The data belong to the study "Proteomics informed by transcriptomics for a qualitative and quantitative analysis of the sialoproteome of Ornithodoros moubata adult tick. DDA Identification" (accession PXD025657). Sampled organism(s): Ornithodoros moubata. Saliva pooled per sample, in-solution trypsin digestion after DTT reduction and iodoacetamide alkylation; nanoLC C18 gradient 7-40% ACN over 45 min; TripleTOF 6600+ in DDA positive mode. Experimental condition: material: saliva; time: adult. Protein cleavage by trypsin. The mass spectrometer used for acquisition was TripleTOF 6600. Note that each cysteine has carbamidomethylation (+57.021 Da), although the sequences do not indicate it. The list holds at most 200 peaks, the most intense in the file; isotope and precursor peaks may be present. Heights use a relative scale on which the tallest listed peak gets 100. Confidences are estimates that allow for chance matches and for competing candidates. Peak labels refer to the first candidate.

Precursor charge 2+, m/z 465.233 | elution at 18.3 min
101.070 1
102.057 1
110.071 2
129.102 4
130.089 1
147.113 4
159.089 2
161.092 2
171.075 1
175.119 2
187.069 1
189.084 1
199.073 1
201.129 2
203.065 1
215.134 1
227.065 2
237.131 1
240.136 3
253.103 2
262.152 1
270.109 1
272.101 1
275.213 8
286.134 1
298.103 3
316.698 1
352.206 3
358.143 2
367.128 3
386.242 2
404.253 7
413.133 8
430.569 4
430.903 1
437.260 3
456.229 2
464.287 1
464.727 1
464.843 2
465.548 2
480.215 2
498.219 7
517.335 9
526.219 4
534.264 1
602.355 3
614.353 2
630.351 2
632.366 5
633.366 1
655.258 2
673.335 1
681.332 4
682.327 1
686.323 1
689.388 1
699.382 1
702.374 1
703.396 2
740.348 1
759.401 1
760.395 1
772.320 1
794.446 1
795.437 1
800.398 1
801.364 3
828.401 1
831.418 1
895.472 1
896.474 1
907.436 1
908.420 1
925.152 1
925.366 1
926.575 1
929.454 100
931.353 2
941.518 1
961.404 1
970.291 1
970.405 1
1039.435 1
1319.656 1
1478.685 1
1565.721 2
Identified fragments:
ion	m/z
Imm-Q	101.070
Imm-E	102.057
y1-18	129.102
y1-17	130.089
y1	147.113
a2	199.073
b2	227.065
a3	270.109
y2	275.213
b3	298.103
y6(2+)	352.206
y3-18	386.242
y3	404.253
b4	413.133
precursor-18(2+)	456.229
a5	498.219
y4	517.335
b5	526.219
y5-18	614.353
y5	632.366
y5 iso1	633.366
b6	655.258
y6	703.396
Proposed sequence: (pyro)-QDADIEKK
Estimated confidence: firm, 99%
Molecular formula: C39H64N10O16; Calculated monoisotopic mass: 928.4502 Da; Intensity explained: 31%; Bond coverage: 6 of 7; Taxon: Ornithodoros moubata; Precursor neutral mass: 928.451 Da; Residues the ladder does not order: Q1-D2